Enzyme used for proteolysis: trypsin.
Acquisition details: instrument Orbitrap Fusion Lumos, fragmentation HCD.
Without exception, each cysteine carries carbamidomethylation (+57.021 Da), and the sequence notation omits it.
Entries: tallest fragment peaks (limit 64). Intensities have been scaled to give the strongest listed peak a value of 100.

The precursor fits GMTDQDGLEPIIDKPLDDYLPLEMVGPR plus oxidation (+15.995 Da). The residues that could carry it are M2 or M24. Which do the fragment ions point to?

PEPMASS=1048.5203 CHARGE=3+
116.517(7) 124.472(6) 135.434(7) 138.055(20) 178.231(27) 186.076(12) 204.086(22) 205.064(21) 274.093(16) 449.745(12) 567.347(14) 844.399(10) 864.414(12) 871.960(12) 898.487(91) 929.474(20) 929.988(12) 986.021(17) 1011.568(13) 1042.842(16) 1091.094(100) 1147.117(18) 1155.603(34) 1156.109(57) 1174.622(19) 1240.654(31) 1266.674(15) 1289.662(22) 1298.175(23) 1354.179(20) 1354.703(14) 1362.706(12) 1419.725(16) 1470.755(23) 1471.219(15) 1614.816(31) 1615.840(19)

y(8) at 898.487, y(19) 2+ at 1091.094 and y(20) 2+ at 1155.603 can be explained by M2 but not by M24. The modification lies on M2, hence GM[Oxidation]TDQDGLEPIIDKPLDDYLPLEMVGPR.

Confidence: 99%
Labelled peaks:
y(8)	898.487
y(8) 2+	449.745
y(9) +L	1011.568
y(10) +Y	1174.622
y(11) +D	1289.662
y(14) +PLD	1614.816
y(15) 2+ +K	871.960
y(16) 2+ +D	929.474
y(17) 2+ +I	986.021
y(19) 2+ +PI	1091.094
y(20) 2+ +E	1155.603
y(22) 2+ +GL	1240.654
y(23) 2+ +D	1298.175
y(25) 2+ +DQ	1419.725
b(2) +GM[Oxidation]	205.064
prec-NH3 3+	1042.842
int PIIDK	567.347
y(20) 2+ iso1	1156.109